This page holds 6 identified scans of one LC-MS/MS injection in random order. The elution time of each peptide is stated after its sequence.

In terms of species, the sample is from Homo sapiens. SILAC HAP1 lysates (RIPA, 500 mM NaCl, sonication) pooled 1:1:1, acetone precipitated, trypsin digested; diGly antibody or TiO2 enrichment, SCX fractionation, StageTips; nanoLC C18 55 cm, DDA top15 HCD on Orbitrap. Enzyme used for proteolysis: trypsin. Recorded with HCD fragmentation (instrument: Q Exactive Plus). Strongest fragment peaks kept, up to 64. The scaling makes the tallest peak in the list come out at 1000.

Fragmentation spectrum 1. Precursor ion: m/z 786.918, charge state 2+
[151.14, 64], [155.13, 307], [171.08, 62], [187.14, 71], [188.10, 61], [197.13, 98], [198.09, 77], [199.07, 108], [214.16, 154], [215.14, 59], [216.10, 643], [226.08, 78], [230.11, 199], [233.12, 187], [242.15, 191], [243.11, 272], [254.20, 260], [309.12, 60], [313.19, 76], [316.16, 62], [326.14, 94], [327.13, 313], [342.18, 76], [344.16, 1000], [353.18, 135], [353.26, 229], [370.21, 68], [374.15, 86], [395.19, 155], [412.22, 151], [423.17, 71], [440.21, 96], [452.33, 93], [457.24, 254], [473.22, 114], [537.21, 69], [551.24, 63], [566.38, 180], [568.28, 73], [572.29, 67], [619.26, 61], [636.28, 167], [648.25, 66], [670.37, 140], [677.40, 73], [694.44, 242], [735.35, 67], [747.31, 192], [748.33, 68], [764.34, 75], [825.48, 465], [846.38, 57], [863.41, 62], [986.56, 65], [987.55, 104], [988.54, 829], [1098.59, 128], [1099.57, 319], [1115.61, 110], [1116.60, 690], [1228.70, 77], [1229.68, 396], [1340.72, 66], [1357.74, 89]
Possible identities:
1. TNQLQYMQNVVVK[Label:13C(6)15N(2)] (prob. 99%)
Fragment ions:
[151.14, 64] [?], [155.13, 307] [y1], [171.08, 62] [?], [187.14, 71] [?], [188.10, 61] [a2], [197.13, 98] [?], [198.09, 77] [b2-18], [199.07, 108] [b2-17], [214.16, 154] [internal QL-28], [215.14, 59] [?], [216.10, 643] [b2], [226.08, 78] [?], [230.11, 199] [?], [233.12, 187] [?], [242.15, 191] [internal QL], [243.11, 272] [internal NQ], [254.20, 260] [y2], [309.12, 60] [?], [313.19, 76] [internal NVV], [316.16, 62] [a3], [326.14, 94] [b3-18], [327.13, 313] [b3-17], [342.18, 76] [internal QNV], [344.16, 1000] [b3], [353.18, 135] [?], [353.26, 229] [y3], [370.21, 68] [internal QLQ], [374.15, 86] [internal MQN], [395.19, 155] [?], [412.22, 151] [?], [423.17, 71] [internal QYM], [440.21, 96] [b4-17], [452.33, 93] [y4], [457.24, 254] [b4], [473.22, 114] [internal MQNV], [537.21, 69] [internal YMQN], [551.24, 63] [?], [566.38, 180] [y5], [568.28, 73] [b5-17], [572.29, 67] [?], [619.26, 61] [?], [636.28, 167] [?], [648.25, 66] [?], [670.37, 140] [?], [677.40, 73] [y6-17], [694.44, 242] [y6], [735.35, 67] [?], [747.31, 192] [?], [748.33, 68] [?], [764.34, 75] [?], [825.48, 465] [y7], [846.38, 57] [?], [863.41, 62] [?], [986.56, 65] [?], [987.55, 104] [?], [988.54, 829] [y8], [1098.59, 128] [?], [1099.57, 319] [y9-17], [1115.61, 110] [?], [1116.60, 690] [y9], [1228.70, 77] [?], [1229.68, 396] [y10], [1340.72, 66] [y11-17], [1357.74, 89] [y11]
Recorded at 53.4 min

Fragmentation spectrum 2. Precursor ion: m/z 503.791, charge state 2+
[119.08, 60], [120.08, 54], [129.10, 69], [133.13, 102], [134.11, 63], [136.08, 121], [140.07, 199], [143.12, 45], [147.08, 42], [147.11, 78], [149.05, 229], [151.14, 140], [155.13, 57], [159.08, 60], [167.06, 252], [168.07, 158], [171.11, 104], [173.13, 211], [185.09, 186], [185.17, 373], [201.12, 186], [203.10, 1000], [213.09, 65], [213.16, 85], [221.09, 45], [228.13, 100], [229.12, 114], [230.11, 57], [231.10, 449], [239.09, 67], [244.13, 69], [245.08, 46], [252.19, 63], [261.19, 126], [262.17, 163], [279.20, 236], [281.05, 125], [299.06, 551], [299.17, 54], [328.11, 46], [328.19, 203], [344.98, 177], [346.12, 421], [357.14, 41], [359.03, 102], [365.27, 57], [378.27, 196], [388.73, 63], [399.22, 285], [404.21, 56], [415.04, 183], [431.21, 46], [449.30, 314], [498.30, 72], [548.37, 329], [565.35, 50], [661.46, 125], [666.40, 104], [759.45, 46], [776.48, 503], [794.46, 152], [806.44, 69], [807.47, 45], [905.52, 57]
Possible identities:
1. TEDIVAVQK[Label:2H(4)] (prob. 99%)
Fragment ions:
[119.08, 60] [?], [120.08, 54] [?], [129.10, 69] [?], [133.13, 102] [y1-18], [134.11, 63] [y1-17], [136.08, 121] [?], [140.07, 199] [?], [143.12, 45] [internal VA-28], [147.08, 42] [?], [147.11, 78] [?], [149.05, 229] [?], [151.14, 140] [y1], [155.13, 57] [?], [159.08, 60] [?], [167.06, 252] [?], [168.07, 158] [?], [171.11, 104] [internal VA], [173.13, 211] [?], [185.09, 186] [?], [185.17, 373] [internal IV-28], [201.12, 186] [internal DI-28], [203.10, 1000] [a2], [213.09, 65] [b2-18], [213.16, 85] [internal IV], [221.09, 45] [?], [228.13, 100] [internal VQ], [229.12, 114] [internal DI], [230.11, 57] [?], [231.10, 449] [b2], [239.09, 67] [?], [244.13, 69] [?], [245.08, 46] [internal ED], [252.19, 63] [?], [261.19, 126] [y2-18], [262.17, 163] [y2-17], [279.20, 236] [y2], [281.05, 125] [?], [299.06, 551] [?], [299.17, 54] [internal AVQ], [328.11, 46] [b3-18], [328.19, 203] [internal DIV], [344.98, 177] [?], [346.12, 421] [b3], [357.14, 41] [?], [359.03, 102] [?], [365.27, 57] [?], [378.27, 196] [y3], [388.73, 63] [?], [399.22, 285] [internal DIVA], [404.21, 56] [?], [415.04, 183] [?], [431.21, 46] [?], [449.30, 314] [y4], [498.30, 72] [?], [548.37, 329] [y5], [565.35, 50] [?], [661.46, 125] [y6], [666.40, 104] [?], [759.45, 46] [?], [776.48, 503] [y7], [794.46, 152] [?], [806.44, 69] [?], [807.47, 45] [?], [905.52, 57] [y8]
Recorded at 32.0 min

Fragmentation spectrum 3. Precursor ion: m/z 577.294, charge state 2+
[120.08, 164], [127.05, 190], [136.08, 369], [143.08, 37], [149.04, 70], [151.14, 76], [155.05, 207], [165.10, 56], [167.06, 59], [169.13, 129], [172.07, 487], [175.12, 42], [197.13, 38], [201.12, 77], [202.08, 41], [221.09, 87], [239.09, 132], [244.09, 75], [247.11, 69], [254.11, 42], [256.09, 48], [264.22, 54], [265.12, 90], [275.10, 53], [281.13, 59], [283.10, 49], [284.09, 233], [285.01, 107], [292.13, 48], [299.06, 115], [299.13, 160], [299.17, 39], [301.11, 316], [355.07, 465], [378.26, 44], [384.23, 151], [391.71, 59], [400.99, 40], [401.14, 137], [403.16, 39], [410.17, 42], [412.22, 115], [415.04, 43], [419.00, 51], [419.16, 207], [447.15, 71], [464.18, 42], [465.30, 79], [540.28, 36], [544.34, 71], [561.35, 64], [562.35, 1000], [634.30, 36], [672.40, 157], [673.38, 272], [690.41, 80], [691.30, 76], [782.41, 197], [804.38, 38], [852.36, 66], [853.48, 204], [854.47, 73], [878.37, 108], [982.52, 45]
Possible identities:
1. GNEYQPSNIK[Label:2H(4)] (prob. 99%)
Fragment ions:
[120.08, 164] [?], [127.05, 190] [?], [136.08, 369] [Imm-Y], [143.08, 37] [?], [149.04, 70] [?], [151.14, 76] [y1], [155.05, 207] [b2-17], [165.10, 56] [?], [167.06, 59] [?], [169.13, 129] [?], [172.07, 487] [b2], [175.12, 42] [?], [197.13, 38] [?], [201.12, 77] [?], [202.08, 41] [internal SN], [221.09, 87] [?], [239.09, 132] [?], [244.09, 75] [internal NE], [247.11, 69] [?], [254.11, 42] [?], [256.09, 48] [?], [264.22, 54] [y2], [265.12, 90] [?], [275.10, 53] [?], [281.13, 59] [internal PSN-18], [283.10, 49] [b3-18], [284.09, 233] [b3-17], [285.01, 107] [?], [292.13, 48] [internal YQ], [299.06, 115] [?], [299.13, 160] [internal PSN], [299.17, 39] [?], [301.11, 316] [b3], [355.07, 465] [?], [378.26, 44] [y3], [384.23, 151] [?], [391.71, 59] [?], [400.99, 40] [?], [401.14, 137] [?], [403.16, 39] [?], [410.17, 42] [?], [412.22, 115] [internal PSNI], [415.04, 43] [?], [419.00, 51] [?], [419.16, 207] [?], [447.15, 71] [b4-17], [464.18, 42] [b4], [465.30, 79] [y4], [540.28, 36] [y9-17(2+)], [544.34, 71] [y5-18], [561.35, 64] [?], [562.35, 1000] [y5], [634.30, 36] [?], [672.40, 157] [y6-18], [673.38, 272] [y6-17], [690.41, 80] [y6], [691.30, 76] [?], [782.41, 197] [?], [804.38, 38] [?], [852.36, 66] [?], [853.48, 204] [y7], [854.47, 73] [?], [878.37, 108] [?], [982.52, 45] [y8]
Recorded at 26.5 min

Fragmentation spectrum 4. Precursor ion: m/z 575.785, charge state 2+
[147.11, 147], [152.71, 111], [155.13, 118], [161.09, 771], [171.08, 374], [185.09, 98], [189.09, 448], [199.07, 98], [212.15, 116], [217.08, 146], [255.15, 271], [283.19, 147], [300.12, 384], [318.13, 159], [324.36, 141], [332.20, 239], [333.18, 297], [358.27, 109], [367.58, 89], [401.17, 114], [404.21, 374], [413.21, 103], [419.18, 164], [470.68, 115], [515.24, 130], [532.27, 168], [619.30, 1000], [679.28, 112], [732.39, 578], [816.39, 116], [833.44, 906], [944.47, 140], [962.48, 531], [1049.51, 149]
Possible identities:
1. TSETLSQAGQ[Deamidated]K (prob. 95%)
Fragment ions:
[147.11, 147] [y1], [152.71, 111] [?], [155.13, 118] [?], [161.09, 771] [a2], [171.08, 374] [b2-18], [185.09, 98] [?], [189.09, 448] [b2], [199.07, 98] [internal SE-18], [212.15, 116] [?], [217.08, 146] [internal SE], [255.15, 271] [?], [283.19, 147] [?], [300.12, 384] [b3-18], [318.13, 159] [b3], [324.36, 141] [?], [332.20, 239] [?], [333.18, 297] [y3], [358.27, 109] [?], [367.58, 89] [?], [401.17, 114] [b4-18], [404.21, 374] [y4], [413.21, 103] [?], [419.18, 164] [b4], [470.68, 115] [?], [515.24, 130] [y5-17], [532.27, 168] [y5], [619.30, 1000] [?], [679.28, 112] [?], [732.39, 578] [y7], [816.39, 116] [?], [833.44, 906] [y8], [944.47, 140] [y9-18], [962.48, 531] [y9], [1049.51, 149] [y10]
Recorded at 20.4 min

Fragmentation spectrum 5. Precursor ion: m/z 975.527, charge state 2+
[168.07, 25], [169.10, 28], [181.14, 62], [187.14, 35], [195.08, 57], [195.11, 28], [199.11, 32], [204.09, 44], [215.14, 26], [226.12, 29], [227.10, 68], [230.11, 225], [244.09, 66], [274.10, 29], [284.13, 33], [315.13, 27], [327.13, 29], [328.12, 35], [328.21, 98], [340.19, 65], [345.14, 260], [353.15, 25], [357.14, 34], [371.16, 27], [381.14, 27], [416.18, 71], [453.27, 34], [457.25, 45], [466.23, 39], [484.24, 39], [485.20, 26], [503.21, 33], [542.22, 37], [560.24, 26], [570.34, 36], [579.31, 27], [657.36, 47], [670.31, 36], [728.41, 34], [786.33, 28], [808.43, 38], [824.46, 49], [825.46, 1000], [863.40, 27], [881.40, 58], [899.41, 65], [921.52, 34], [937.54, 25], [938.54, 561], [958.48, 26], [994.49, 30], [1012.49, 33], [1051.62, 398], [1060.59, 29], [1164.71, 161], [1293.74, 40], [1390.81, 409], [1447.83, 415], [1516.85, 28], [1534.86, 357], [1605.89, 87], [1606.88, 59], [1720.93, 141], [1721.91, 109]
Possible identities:
1. TQDASGPELILPASIEFR[Label:13C(6)] (prob. 90%)
Fragment ions:
[168.07, 25] [?], [169.10, 28] [internal PA], [181.14, 62] [y1], [187.14, 35] [?], [195.08, 57] [?], [195.11, 28] [?], [199.11, 32] [internal PE-28], [204.09, 44] [?], [215.14, 26] [?], [226.12, 29] [?], [227.10, 68] [internal PE], [230.11, 225] [b2], [244.09, 66] [internal QD], [274.10, 29] [internal DAS], [284.13, 33] [internal GPE], [315.13, 27] [internal QDA], [327.13, 29] [b3-18], [328.12, 35] [b3-17], [328.21, 98] [y2], [340.19, 65] [internal PEL], [345.14, 260] [b3], [353.15, 25] [?], [357.14, 34] [?], [371.16, 27] [internal SGPE], [381.14, 27] [?], [416.18, 71] [b4], [453.27, 34] [internal PELI], [457.25, 45] [y3], [466.23, 39] [?], [484.24, 39] [?], [485.20, 26] [b5-18], [503.21, 33] [b5], [542.22, 37] [b6-18], [560.24, 26] [b6], [570.34, 36] [y4], [579.31, 27] [?], [657.36, 47] [y5], [670.31, 36] [?], [728.41, 34] [y6], [786.33, 28] [b8], [808.43, 38] [y7-17], [824.46, 49] [?], [825.46, 1000] [y7], [863.40, 27] [?], [881.40, 58] [b9-18], [899.41, 65] [b9], [921.52, 34] [y8-17], [937.54, 25] [?], [938.54, 561] [y8], [958.48, 26] [?], [994.49, 30] [b10-18], [1012.49, 33] [b10], [1051.62, 398] [y9], [1060.59, 29] [?], [1164.71, 161] [y10], [1293.74, 40] [y11], [1390.81, 409] [y12], [1447.83, 415] [y13], [1516.85, 28] [y14-18], [1534.86, 357] [y14], [1605.89, 87] [y15], [1606.88, 59] [?], [1720.93, 141] [y16], [1721.91, 109] [?]
Recorded at 75.4 min

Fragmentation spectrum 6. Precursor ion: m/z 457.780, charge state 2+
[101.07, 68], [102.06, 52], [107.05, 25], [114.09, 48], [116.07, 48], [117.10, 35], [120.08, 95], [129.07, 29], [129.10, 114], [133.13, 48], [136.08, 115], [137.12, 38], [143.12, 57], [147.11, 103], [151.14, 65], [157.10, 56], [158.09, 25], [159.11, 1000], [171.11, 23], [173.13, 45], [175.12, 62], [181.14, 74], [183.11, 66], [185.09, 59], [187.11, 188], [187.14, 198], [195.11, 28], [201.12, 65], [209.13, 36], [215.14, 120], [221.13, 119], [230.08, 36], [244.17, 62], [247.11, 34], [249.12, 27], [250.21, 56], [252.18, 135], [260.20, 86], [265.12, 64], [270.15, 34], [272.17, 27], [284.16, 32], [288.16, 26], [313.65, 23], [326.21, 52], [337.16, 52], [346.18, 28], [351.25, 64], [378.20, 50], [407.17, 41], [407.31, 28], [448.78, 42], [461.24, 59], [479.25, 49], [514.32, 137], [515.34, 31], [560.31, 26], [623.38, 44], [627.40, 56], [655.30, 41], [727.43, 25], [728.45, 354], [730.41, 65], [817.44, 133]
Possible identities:
1. SVTLYTVK[Label:2H(4)] (prob. 99%)
Fragment ions:
[101.07, 68] [?], [102.06, 52] [?], [107.05, 25] [?], [114.09, 48] [?], [116.07, 48] [?], [117.10, 35] [?], [120.08, 95] [?], [129.07, 29] [?], [129.10, 114] [?], [133.13, 48] [y1-18], [136.08, 115] [Imm-Y], [137.12, 38] [?], [143.12, 57] [?], [147.11, 103] [?], [151.14, 65] [y1], [157.10, 56] [?], [158.09, 25] [?], [159.11, 1000] [a2], [171.11, 23] [?], [173.13, 45] [internal VT-28], [175.12, 62] [?], [181.14, 74] [?], [183.11, 66] [internal VT-18], [185.09, 59] [?], [187.11, 188] [b2], [187.14, 198] [internal TL-28], [195.11, 28] [?], [201.12, 65] [internal VT], [209.13, 36] [?], [215.14, 120] [internal TL], [221.13, 119] [?], [230.08, 36] [?], [244.17, 62] [?], [247.11, 34] [internal YT-18], [249.12, 27] [?], [250.21, 56] [y2], [252.18, 135] [?], [260.20, 86] [?], [265.12, 64] [internal YT], [270.15, 34] [b3-18], [272.17, 27] [?], [284.16, 32] [?], [288.16, 26] [b3], [313.65, 23] [?], [326.21, 52] [?], [337.16, 52] [?], [346.18, 28] [?], [351.25, 64] [y3], [378.20, 50] [internal TLY], [407.17, 41] [?], [407.31, 28] [?], [448.78, 42] [parent-18(2+)], [461.24, 59] [?], [479.25, 49] [internal TLYT], [514.32, 137] [y4], [515.34, 31] [?], [560.31, 26] [?], [623.38, 44] [?], [627.40, 56] [y5], [655.30, 41] [?], [727.43, 25] [?], [728.45, 354] [y6], [730.41, 65] [?], [817.44, 133] [?]
Recorded at 39.9 min